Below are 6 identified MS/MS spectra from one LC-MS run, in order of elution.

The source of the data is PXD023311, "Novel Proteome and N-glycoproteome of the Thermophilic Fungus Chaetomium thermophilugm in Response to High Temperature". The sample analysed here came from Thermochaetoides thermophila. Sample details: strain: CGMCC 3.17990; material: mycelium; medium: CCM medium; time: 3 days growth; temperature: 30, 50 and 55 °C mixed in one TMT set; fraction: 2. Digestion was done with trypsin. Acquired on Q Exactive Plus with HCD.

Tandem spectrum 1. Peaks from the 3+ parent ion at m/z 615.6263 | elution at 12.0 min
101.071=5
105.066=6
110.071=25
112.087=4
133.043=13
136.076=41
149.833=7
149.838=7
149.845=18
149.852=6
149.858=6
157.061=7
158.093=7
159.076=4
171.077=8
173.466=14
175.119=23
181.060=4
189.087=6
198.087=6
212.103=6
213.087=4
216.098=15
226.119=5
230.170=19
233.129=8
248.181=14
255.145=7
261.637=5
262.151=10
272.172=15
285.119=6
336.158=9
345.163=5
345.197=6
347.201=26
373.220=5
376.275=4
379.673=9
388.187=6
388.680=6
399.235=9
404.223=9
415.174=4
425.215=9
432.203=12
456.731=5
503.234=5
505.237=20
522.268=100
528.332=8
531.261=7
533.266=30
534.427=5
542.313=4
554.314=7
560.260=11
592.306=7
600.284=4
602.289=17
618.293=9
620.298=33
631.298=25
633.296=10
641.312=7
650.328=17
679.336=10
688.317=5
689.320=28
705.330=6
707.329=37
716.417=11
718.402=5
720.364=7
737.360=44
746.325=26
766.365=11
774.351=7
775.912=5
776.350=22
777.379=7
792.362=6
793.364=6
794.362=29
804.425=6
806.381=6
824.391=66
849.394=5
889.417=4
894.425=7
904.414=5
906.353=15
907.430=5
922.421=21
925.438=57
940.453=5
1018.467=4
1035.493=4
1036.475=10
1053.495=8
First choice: [TMT6plex]-N[Deamidated]GESSSQTSSQPYSR
Confidence: very likely, 90%
Calculated monoisotopic mass: 1843.8387 Da; Backbone bonds with an ion: 13 of 14
Assigned peaks: 175.119 y1, 262.151 y2, 425.215 y3, 522.268 y4, 261.637 y4^2, 650.328 y5, 737.360 y6, 824.391 y7, 925.438 y8, 1053.495 y9, 345.197 b1, 531.261 b3, 618.293 b4, 705.330 b5, 792.362 b6, 158.093 y1-NH3, 505.237 y4-NH3, 633.296 y5-NH3, 806.381 y7-H2O, 907.430 y8-H2O, 1035.493 y9-H2O, 1036.475 y9-NH3, 600.284 b4-H2O, 774.351 b6-H2O, 101.071 Q immonium, 112.087 R-NH3 immonium, 136.076 Y immonium, 230.170 intact tag

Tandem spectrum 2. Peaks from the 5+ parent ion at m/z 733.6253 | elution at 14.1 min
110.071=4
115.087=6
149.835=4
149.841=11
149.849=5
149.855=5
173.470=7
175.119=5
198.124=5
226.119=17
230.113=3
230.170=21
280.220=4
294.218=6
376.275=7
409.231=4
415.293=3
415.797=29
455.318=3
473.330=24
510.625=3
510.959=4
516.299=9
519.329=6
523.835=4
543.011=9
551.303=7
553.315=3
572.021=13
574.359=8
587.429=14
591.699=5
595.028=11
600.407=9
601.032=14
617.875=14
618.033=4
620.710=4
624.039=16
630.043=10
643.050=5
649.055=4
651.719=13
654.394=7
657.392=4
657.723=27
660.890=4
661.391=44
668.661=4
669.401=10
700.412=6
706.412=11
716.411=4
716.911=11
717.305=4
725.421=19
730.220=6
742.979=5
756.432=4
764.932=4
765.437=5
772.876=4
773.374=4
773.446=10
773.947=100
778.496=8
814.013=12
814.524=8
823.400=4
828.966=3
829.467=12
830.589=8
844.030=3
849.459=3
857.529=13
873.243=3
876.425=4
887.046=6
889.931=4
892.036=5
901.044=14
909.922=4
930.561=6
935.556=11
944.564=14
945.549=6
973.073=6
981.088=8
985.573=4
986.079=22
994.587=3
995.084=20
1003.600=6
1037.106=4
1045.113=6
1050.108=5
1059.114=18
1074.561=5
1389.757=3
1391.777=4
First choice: [TMT6plex]-K[TMT6plex]PASK[TMT6plex]PTSAASSSTQPQSSTTDK[TMT6plex]PK[TMT6plex] selected as M+1
Confidence: near certain, 99%
Calculated monoisotopic mass: 3662.0865 Da; Backbone bonds with an ion: 18 of 24
Assigned peaks: 376.275 y1, 473.330 y2, 830.589 y3, 415.797 y3^2, 523.835 y5^2, 574.359 y6^2, 617.875 y7^2, 661.391 y8^2, 725.421 y9^2, 773.947 y10^2, 516.299 y10^3, 587.429 b1, 294.218 b1^2, 600.407 b5^2, 742.979 b8^2, 778.496 b9^2, 519.329 b9^3, 814.013 b10^2, 543.011 b10^3, 857.529 b11^2, 572.021 b11^3, 901.044 b12^2, 601.032 b12^3, 944.564 b13^2, 630.043 b13^3, 995.084 b14^2, 1059.114 b15^2, 706.412 b15^3, 455.318 y2-H2O, 716.411 y9-H2O^2, 716.911 y9-NH3^2, 765.437 y10-NH3^2, 828.966 y11-H2O^2, 829.467 y11-NH3^2, 892.036 b12-H2O^2, 935.556 b13-H2O^2, 986.079 b14-H2O^2, 1050.108 b15-H2O^2, 198.124 internal-QP-CO, 226.119 internal-QP, 230.113 internal-TQ, 230.170 intact tag

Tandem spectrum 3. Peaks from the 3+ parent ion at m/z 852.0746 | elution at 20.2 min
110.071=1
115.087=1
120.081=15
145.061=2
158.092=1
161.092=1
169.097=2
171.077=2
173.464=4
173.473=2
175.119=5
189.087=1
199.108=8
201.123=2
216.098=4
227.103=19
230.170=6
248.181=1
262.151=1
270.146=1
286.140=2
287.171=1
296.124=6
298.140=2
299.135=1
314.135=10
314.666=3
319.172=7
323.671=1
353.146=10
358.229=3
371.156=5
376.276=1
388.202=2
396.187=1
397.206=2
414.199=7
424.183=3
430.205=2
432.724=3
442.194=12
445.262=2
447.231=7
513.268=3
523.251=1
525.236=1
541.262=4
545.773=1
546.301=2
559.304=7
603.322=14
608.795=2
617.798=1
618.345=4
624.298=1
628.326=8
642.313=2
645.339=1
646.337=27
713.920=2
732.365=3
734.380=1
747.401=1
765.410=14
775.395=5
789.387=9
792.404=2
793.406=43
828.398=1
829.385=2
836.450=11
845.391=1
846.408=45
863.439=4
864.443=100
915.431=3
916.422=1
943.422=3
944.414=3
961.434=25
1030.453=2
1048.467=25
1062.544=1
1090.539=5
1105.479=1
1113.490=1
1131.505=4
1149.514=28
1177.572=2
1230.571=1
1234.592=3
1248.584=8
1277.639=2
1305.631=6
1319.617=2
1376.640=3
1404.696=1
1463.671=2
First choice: [TMT6plex]-GASNSFAPESGAVTSN[Deamidated]GGEGVQGSR selected as M+1
Confidence: very likely, 90%
Calculated monoisotopic mass: 2552.1942 Da; Backbone bonds with an ion: 22 of 24
Assigned peaks: 175.119 y1, 262.151 y2, 319.172 y3, 447.231 y4, 546.301 y5, 603.322 y6, 732.365 y7, 789.387 y8, 846.408 y9, 961.434 y10, 1048.467 y11, 1149.514 y12, 1248.584 y13, 1319.617 y14, 1376.640 y15, 1463.671 y16, 845.391 y18^2, 358.229 b2, 445.262 b3, 559.304 b4, 646.337 b5, 793.406 b6, 864.443 b7, 1090.539 b9, 1177.572 b10, 1234.592 b11, 1305.631 b12, 1404.696 b13, 158.092 y1-NH3, 430.205 y4-NH3, 828.398 y9-H2O, 829.385 y9-NH3, 943.422 y10-H2O, 944.414 y10-NH3, 1030.453 y11-H2O, 1131.505 y12-H2O, 1230.571 y13-H2O, 628.326 b5-H2O, 775.395 b6-H2O, 618.345 a5, 765.410 a6, 836.450 a7, 1062.544 a9, 1277.639 a12, 145.061 internal-SG, 161.092 internal-TS-CO, 169.097 internal-AP, 171.077 internal-TS-H2O, 189.087 internal-TS, 199.108 internal-PE-CO, 201.123 internal-VT, 216.098 internal-SGA, 227.103 internal-PE, 286.140 internal-EGV, 296.124 internal-PES-H2O, 298.140 internal-APE, 314.135 internal-PES, 371.156 internal-PESG, 414.199 internal-EGVQ, 442.194 internal-PESGA, 541.262 internal-PESGAV, 120.081 F immonium, 230.170 intact tag

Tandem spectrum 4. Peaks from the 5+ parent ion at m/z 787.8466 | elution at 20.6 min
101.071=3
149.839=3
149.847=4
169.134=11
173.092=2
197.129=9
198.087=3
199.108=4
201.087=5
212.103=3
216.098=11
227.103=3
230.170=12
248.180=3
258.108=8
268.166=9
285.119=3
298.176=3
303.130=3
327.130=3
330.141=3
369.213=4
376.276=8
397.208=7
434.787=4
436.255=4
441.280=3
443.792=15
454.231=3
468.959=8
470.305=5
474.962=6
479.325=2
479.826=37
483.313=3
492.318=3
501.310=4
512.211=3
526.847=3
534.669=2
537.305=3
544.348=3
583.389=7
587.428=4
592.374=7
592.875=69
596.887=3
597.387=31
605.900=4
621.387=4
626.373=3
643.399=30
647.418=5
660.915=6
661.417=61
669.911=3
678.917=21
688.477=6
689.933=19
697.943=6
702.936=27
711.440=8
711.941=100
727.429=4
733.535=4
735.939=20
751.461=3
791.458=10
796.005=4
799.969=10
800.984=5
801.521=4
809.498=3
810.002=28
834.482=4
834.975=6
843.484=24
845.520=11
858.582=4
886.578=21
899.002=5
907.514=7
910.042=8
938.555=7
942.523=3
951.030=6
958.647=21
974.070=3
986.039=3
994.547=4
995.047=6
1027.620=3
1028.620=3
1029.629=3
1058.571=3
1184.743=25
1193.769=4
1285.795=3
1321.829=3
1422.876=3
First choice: [TMT6plex]-K[TMT6plex]TPTPPLQTPVAEGASSQSQNATPEPQK[TMT6plex]K[TMT6plex] selected as M+1
Confidence: near certain, 99%
Calculated monoisotopic mass: 3933.1983 Da; Backbone bonds with an ion: 24 of 28
Assigned peaks: 376.276 y1, 733.535 y2, 958.647 y4, 479.826 y4^2, 544.348 y5^2, 1184.743 y6, 592.875 y6^2, 1285.795 y7, 643.399 y7^2, 678.917 y8^2, 735.939 y9^2, 799.969 y10^2, 843.484 y11^2, 907.514 y12^2, 951.030 y13^2, 994.547 y14^2, 1058.571 y16^2, 587.428 b1, 688.477 b2, 886.578 b4, 443.792 b4^2, 492.318 b5^2, 1193.769 b7, 597.387 b7^2, 1321.829 b8, 661.417 b8^2, 1422.876 b9, 711.941 b9^2, 810.002 b11^2, 845.520 b12^2, 910.042 b13^2, 938.555 b14^2, 974.070 b15^2, 669.911 y8-H2O^2, 727.429 y9-NH3^2, 791.458 y10-NH3^2, 834.482 y11-H2O^2, 834.975 y11-NH3^2, 899.002 y12-NH3^2, 942.523 y13-NH3^2, 986.039 y14-NH3^2, 434.787 b4-H2O^2, 483.313 b5-H2O^2, 702.936 b9-H2O^2, 751.461 b10-H2O^2, 858.582 a4, 169.134 internal-PV-CO, 173.092 internal-AT, 197.129 internal-PV, 198.087 internal-SQ-H2O, 199.108 internal-TP, 201.087 internal-AE, 216.098 internal-SQ, 227.103 internal-PE, 258.108 internal-AEG, 268.166 internal-PVA, 285.119 internal-SSQ-H2O, 298.176 internal-TPV, 303.130 internal-SSQ, 330.141 internal-SQN, 369.213 internal-TPVA, 397.208 internal-TPTP, 436.255 internal-PPLQ, 454.231 internal-PVAEG, 537.305 internal-PPLQT, 101.071 Q immonium, 230.170 intact tag, 995.047 y14^2 isotope

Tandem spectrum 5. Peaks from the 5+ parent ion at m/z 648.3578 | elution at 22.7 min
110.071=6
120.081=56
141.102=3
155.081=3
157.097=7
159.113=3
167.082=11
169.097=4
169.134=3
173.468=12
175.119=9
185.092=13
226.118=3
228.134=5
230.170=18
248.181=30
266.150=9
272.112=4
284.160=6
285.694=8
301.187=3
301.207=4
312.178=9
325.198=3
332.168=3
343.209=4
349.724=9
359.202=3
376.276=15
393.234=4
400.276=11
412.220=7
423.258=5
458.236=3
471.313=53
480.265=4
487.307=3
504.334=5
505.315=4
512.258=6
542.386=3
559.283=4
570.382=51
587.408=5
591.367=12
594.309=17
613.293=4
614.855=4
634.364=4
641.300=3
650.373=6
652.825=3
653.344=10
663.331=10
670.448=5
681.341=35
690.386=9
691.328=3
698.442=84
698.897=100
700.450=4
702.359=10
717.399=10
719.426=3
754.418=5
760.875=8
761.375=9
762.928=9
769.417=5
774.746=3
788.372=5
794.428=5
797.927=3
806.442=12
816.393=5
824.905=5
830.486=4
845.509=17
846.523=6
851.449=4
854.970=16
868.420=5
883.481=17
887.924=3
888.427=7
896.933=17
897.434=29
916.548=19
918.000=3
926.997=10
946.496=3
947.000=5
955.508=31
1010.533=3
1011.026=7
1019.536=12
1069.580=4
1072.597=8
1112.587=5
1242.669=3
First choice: [TMT6plex]-AVAVQFAPSVQGSGPSQPARPQQQSQK[TMT6plex] selected as M+1
Confidence: near certain, 99%
Calculated monoisotopic mass: 3235.7468 Da; Backbone bonds with an ion: 23 of 26
Assigned peaks: 376.276 y1, 504.334 y2, 591.367 y3, 719.426 y4, 1072.597 y7, 614.855 y8^2, 650.373 y9^2, 698.897 y10^2, 762.928 y11^2, 806.442 y12^2, 854.970 y13^2, 883.481 y14^2, 926.997 y15^2, 955.508 y16^2, 1019.536 y17^2, 1112.587 y19^2, 946.496 y25^3, 301.207 b1, 400.276 b2, 471.313 b3, 570.382 b4, 698.442 b5, 845.509 b6, 916.548 b7, 487.307 y2-NH3, 690.386 y10-NH3^2, 754.418 y11-NH3^2, 797.927 y12-NH3^2, 947.000 y16-NH3^2, 1010.533 y17-H2O^2, 1011.026 y17-NH3^2, 542.386 a4, 670.448 a5, 141.102 internal-AP-CO, 155.081 internal-GP, 157.097 internal-PS-CO, 167.082 internal-PS-H2O, 169.097 internal-AP, 185.092 internal-PS, 226.118 internal-QP, 228.134 internal-VQ, 266.150 internal-PSV-H2O, 284.160 internal-PSV, 325.198 internal-PAR, 412.220 internal-PSVQ, 120.081 F immonium, 230.170 intact tag

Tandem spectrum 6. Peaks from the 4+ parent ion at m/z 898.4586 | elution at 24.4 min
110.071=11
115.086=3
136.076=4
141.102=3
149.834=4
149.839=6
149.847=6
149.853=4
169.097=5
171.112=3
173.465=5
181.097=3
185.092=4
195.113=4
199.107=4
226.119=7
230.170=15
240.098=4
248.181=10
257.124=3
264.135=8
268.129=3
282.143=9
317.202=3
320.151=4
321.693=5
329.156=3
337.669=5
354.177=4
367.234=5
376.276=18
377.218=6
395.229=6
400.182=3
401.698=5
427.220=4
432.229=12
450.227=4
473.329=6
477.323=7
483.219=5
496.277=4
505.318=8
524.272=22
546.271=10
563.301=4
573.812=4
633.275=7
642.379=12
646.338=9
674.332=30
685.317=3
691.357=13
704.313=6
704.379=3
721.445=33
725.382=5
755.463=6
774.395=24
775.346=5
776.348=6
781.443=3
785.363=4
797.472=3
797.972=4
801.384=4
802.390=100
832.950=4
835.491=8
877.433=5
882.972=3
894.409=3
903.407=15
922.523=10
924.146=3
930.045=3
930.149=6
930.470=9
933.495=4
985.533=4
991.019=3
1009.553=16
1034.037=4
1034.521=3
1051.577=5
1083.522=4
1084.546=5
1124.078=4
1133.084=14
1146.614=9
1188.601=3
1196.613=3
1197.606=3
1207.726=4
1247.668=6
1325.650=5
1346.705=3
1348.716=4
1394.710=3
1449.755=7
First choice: [TMT6plex]-SDNQQPPSIEPTSNTTTITTTHSSNPFTK[TMT6plex] selected as M+1
Confidence: near certain, 99%
Calculated monoisotopic mass: 3588.7949 Da; Backbone bonds with an ion: 22 of 28
Assigned peaks: 376.276 y1, 477.323 y2, 721.445 y4, 835.491 y5, 922.523 y6, 1009.553 y7, 1146.614 y8, 573.812 y8^2, 1247.668 y9, 1348.716 y10, 1449.755 y11, 725.382 y11^2, 882.972 y14^2, 933.495 y15^2, 1034.037 y17^2, 1084.546 y18^2, 1133.084 y19^2, 1197.606 y20^2, 1394.710 y24^2, 930.149 y24^3, 317.202 b1, 432.229 b2, 546.271 b3, 674.332 b4, 802.390 b5, 1083.522 b8, 1196.613 b9, 1325.650 b10, 496.277 y7-H2O^2, 1124.078 y19-H2O^2, 1188.601 y20-H2O^2, 785.363 b5-NH3, 646.338 a4, 774.395 a5, 171.112 internal-PT-CO, 181.097 internal-PT-H2O, 185.092 internal-PS, 195.113 internal-PP, 199.107 internal-PT, 226.119 internal-QP, 257.124 internal-QQ, 264.135 internal-PPS-H2O, 282.143 internal-PPS, 354.177 internal-QQP, 395.229 internal-PPSI, 400.182 internal-PTSN, 427.220 internal-PSIE, 524.272 internal-PPSIE, 110.071 H immonium, 230.170 intact tag